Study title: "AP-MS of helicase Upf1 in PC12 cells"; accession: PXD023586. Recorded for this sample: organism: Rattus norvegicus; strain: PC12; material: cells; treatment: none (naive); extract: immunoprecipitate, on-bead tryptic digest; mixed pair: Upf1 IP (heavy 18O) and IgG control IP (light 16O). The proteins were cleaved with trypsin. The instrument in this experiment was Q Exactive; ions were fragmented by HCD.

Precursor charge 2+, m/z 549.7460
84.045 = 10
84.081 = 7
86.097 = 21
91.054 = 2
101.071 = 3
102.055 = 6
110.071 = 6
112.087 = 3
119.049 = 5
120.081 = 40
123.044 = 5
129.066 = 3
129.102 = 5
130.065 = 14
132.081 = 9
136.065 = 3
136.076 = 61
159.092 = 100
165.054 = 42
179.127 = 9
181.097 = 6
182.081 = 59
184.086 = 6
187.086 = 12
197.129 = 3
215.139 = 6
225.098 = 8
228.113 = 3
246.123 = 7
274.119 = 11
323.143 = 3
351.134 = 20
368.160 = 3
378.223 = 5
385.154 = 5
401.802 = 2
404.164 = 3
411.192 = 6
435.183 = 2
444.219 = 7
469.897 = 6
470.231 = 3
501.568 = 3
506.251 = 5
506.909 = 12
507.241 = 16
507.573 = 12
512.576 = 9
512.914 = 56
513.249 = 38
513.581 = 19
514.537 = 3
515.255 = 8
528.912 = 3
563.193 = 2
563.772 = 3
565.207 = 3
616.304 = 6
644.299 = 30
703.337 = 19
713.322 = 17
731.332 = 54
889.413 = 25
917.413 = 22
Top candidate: SRAEAESWY
Estimated probability: 0.99
Runners-up: none
Modified residues: none
Formula: C48H67N13O17
Matched intensity: 47%
Termini: one end was not made by the enzyme
Identified fragments: 182.081: y1, 368.160: y2, 444.219: b4, 515.255: b5, 644.299: b6, 731.332: b7, 917.413: b8, 713.322: b7-18, 616.304: a6, 703.337: a7, 889.413: a8, 84.045: imm E-18, 102.055: imm E, 112.087: imm R-17, 136.076: imm Y, 159.092: imm W